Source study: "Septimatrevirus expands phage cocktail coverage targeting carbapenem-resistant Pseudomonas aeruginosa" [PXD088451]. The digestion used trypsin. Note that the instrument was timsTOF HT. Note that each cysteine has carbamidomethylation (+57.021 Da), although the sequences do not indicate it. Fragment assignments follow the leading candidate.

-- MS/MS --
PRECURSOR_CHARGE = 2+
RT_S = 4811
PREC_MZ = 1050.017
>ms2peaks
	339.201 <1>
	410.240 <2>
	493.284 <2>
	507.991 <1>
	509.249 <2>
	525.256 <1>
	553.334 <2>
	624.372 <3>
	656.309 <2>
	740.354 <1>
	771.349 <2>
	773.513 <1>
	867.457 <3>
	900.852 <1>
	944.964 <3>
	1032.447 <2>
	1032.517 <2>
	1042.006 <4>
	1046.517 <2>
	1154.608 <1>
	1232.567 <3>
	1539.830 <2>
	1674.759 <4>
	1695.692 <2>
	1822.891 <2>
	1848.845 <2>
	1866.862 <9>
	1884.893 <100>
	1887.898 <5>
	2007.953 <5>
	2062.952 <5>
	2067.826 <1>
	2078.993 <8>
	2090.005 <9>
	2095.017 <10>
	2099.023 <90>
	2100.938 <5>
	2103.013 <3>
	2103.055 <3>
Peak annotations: y4 509.249, y5 656.309, y6 771.349, y8 1032.447, y10 1232.567, y14 1674.759, y16 1884.893, b5 553.334, b6 624.372, b8 867.457, y16-H2O 1866.862, p 2099.023, internal-PLQ 339.201, internal-PLQA 410.240
Potential peptides:
- TIPLQADQSLNFDFNGYR - 0.99
PTMs: none
Molecular formula: C94H139N25O30
Bonds covered: 9 of 17
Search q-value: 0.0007
Measured neutral mass: 2098.019 Da
Peptide ends: one end was not made by the enzyme
Stretches of unproven order: T1-I2, P3-L4, D7-Q8, S9-L10, N11-F12, N15-R18